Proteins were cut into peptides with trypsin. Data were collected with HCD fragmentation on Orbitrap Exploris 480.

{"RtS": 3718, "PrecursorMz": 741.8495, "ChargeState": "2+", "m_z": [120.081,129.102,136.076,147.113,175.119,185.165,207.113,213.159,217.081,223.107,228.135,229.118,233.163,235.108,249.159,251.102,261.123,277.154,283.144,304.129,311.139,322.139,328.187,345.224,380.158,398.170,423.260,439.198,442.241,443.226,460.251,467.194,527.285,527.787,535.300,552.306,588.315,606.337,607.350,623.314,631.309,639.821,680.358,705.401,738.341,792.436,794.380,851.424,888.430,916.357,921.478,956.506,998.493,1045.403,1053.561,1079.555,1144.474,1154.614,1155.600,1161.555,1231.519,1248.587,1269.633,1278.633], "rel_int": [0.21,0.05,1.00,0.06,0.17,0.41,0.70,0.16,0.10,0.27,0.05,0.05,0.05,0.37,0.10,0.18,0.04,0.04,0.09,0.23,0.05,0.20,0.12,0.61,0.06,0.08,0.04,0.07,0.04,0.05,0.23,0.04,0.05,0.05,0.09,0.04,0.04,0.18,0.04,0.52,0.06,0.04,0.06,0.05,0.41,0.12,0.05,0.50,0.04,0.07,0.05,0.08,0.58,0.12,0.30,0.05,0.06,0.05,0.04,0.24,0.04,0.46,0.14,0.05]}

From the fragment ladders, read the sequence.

Precursor at m/z 741.8495 and 2+, hence neutral mass 1481.684 Da.

y ladder from the C-terminus, baseline water + proton = 19.018:
y1 175.119: +156.101 = R
y3 345.224: +170.105 = a gap consistent with A + V, or G + L/I
y4 460.251: +115.027 = a mass that would fit D
y5 623.314: +163.063 = Y
y6 738.341: +115.027 = D
y7 851.424: +113.083 = L/I
y8 998.493: +147.069 = F
y9 1161.555: +163.062 = Y
y10 1248.587: +87.032 = S
From the last y ion to the intact peptide (MH+): 234.10 = a gap consistent with A + Y, or F + S, or H + P

In the b series, reading runs from the N-terminus and begins at a proton (1.007):
b2 235.108: +234.101 = a gap consistent with A + Y, or F + S, or H + P
b3 322.139: +87.031 = S

Result: [gap 234.101]SYFLDY[gap 115.027][gap 170.105]R, incomplete where a mass is shown. Read L as L or I.

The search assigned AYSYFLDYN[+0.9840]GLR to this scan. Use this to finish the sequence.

AY accounts for the 234.101 gap (calc. 234.100).
N[+0.9840] accounts for the 115.027 gap (calc. 115.027).
GL accounts for the 170.105 gap (calc. 170.106).
The whole peptide comes to 1481.683 Da, against 1481.684 measured.

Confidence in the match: confident
Assigned peaks: 175.119 y1 | 345.224 y3 | 460.251 y4 | 623.314 y5 | 738.341 y6 | 851.424 y7 | 998.493 y8 | 1161.555 y9 | 1248.587 y10 | 235.108 b2 | 322.139 b3 | 442.241 y4-18 | 443.226 y4-17 | 304.129 b3-18 | 467.194 b4-18 | 207.113 a2 | 223.107 internal YS-28 | 229.118 internal LD | 251.102 internal YS | 283.144 internal YF-28 | 311.139 internal YF | 380.158 internal SYF-18 | 398.170 internal SYF | 120.081 imm F | 136.076 imm Y